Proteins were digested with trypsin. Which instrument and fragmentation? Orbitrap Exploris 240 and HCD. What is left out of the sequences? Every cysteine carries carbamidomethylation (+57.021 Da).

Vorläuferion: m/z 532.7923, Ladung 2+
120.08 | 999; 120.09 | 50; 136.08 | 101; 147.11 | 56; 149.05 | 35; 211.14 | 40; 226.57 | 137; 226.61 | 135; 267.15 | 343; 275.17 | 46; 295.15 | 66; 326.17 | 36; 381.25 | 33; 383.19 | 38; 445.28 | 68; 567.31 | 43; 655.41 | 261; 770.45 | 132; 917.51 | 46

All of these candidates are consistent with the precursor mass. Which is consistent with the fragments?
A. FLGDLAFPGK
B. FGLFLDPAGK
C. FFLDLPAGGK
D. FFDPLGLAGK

Option D, FFDPLGLAGK.

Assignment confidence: confident, 99%
Peak assignments:
m/z 120.08: immonium F
m/z 147.11: y1
m/z 211.14: internal PL
m/z 267.15: a2
m/z 275.17: y3
m/z 295.15: b2
m/z 326.17: internal DPL
m/z 381.25: internal PLGL
m/z 383.19: internal DPLG
m/z 445.28: y5
m/z 655.41: y7
m/z 770.45: y8
m/z 917.51: y9